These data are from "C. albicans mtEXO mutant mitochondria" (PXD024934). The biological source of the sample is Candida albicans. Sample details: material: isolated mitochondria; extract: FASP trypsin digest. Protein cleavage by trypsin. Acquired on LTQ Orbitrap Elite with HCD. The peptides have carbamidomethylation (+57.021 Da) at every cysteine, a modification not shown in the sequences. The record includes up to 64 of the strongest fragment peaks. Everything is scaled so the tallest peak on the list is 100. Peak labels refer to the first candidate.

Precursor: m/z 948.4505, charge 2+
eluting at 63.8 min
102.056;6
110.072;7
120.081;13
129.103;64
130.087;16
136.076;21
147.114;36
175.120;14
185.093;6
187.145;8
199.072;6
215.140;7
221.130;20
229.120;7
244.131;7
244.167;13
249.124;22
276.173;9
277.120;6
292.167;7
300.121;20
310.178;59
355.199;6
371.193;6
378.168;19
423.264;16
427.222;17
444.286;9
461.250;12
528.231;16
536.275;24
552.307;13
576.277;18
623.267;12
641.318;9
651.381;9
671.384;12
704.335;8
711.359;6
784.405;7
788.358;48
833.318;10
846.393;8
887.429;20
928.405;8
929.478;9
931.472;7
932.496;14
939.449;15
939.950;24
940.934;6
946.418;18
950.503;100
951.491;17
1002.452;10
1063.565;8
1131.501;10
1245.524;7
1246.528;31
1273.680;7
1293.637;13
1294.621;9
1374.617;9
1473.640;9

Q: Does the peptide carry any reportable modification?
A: Negative.

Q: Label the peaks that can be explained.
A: y1 (147.11); y2 (310.18); y3 (423.26); y4 (552.31); y5 (651.38); y8 (950.50); y9 (1063.57); y11 (1293.64); y12^2 (711.36); b8 (833.32); b9 (946.42); b12 (1245.52); b12^2 (623.27); b14 (1473.64); y1-18 (129.10); y1-17 (130.09); y2-18 (292.17); b2-18 (199.07); b9-18 (928.41); a1 (102.06); parent-18^2 (939.45); parent-17^2 (939.95); internal PSD (300.12); internal PSDVE (528.23); internal PSDVEI (641.32); imm. Y (136.08)

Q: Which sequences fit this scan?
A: ESNGSKDDLPSDVEIYK
Chance of being right: 0.99

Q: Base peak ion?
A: You are looking at y8 at m/z 950.503, which corresponds to the last 8 residues (PSDVEIYK), charge 1+.

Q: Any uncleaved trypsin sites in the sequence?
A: Missed cleavage count: 1; located after K6.

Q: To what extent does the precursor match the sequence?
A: From the calculated m/z, 948.4471, an error of +3.6 ppm follows.